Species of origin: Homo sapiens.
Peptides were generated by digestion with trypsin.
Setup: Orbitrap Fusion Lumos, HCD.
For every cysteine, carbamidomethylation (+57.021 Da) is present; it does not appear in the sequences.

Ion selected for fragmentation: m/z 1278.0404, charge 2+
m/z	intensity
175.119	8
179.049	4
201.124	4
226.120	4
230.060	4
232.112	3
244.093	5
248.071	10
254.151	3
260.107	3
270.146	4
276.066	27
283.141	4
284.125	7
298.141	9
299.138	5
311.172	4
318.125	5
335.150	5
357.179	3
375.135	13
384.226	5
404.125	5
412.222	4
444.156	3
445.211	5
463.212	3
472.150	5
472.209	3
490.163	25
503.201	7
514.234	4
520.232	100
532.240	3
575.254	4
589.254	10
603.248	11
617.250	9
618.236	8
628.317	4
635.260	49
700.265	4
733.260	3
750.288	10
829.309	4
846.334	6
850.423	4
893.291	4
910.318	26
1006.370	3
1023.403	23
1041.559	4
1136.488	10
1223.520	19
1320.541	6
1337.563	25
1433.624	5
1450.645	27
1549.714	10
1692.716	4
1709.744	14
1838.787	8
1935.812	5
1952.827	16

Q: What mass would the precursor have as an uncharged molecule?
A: 2554.066 Da, found by subtracting 1.00728 from the m/z and multiplying the difference by 2.

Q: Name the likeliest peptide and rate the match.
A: N[Deamidated]CVDINECVLNSLLCDN[Deamidated]GQCR
Confidence: firm, 99%

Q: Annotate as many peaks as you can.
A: 175.12 is y1 +R | 335.15 is y2 +C | 463.21 is y3 +Q | 520.23 is y4 +G | 635.26 is y5 +N[Deamidated] | 750.29 is y6 +D | 910.32 is y7 +C | 1023.40 is y8 +L | 1136.49 is y9 +L | 1223.52 is y10 +S | 1337.56 is y11 +N | 1450.65 is y12 +L | 1549.71 is y13 +V | 1709.74 is y14 +C | 1838.79 is y15 +E | 1952.83 is y16 +N | 276.07 is b2 +N[Deamidated]C | 375.14 is b3 +V | 490.16 is b4 +D | 603.25 is b5 +I | 846.33 is b7 +NE | 1006.37 is b8 +C | 318.13 is y2-NH3 | 503.20 is y4-NH3 | 618.24 is y5-NH3 | 733.26 is y6-NH3 | 893.29 is y7-NH3 | 1320.54 is y11-NH3 | 1433.62 is y12-NH3 | 1692.72 is y14-NH3 | 1935.81 is y16-NH3 | 472.15 is b4-H2O | 700.27 is b6-NH3 | 829.31 is b7-NH3 | 248.07 is a2 | 575.25 is a5 | 201.12 is internal-SL | 232.11 is internal-CV-CO | 244.09 is internal-NE | 260.11 is internal-CV | 357.18 is internal-INE | 404.13 is internal-NEC | 472.21 is internal-DINE

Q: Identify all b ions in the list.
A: b2, b3, b4, b5, b7 and b8.